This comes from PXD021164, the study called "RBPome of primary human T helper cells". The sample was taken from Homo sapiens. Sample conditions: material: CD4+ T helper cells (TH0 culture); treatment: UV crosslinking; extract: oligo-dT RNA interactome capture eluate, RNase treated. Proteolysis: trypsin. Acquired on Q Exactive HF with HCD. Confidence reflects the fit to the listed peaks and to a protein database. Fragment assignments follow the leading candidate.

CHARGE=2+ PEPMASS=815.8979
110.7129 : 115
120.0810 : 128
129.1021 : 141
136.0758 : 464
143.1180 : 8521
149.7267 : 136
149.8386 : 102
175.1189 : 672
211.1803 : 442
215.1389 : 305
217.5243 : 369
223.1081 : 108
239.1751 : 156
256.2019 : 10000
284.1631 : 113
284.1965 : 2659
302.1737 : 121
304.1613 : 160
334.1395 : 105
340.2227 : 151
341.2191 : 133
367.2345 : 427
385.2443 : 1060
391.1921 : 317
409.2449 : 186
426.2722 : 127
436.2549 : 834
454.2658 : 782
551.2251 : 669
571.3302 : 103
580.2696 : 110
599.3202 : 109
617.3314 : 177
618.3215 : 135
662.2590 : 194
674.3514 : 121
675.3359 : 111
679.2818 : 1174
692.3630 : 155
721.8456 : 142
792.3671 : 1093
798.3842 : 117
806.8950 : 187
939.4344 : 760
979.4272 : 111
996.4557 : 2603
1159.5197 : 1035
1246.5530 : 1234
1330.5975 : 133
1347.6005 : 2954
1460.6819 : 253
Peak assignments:
175.1189: y1
304.1613: y2
391.1921: y3
551.2251: y4
679.2818: y5
792.3671: y6
939.4344: y7
996.4557: y8
1159.5197: y9
1246.5530: y10
1347.6005: y11
1460.6819: y12
284.1965: b2
385.2443: b3
692.3630: b6
662.2590: y5-NH3
979.4272: y8-NH3
721.8456: y12-H2O++
367.2345: b3-H2O
454.2658: b4-H2O
617.3314: b5-H2O
674.3514: b6-H2O
143.1180: a1
256.2019: a2
806.8950: precursor-H2O++
215.1389: internal LT
120.0810: immonium F
136.0758: immonium Y
Top hit: [Carbamidomethyl]-LLTSYGFIQC[Carbamidomethyl]SER 0.85; alternatively anything else 0.15
PTMs: carbamidomethylation on the N-terminus and carbamidomethylation on C10
Calculated monoisotopic mass: 1629.7821 Da
Bond coverage: 12 of 12
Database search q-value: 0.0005
From protein: Cold shock domain-containing protein E1 (CSDE1, O75534)
Position in protein: 33-45
Species: Homo sapiens
Order taken from the database: none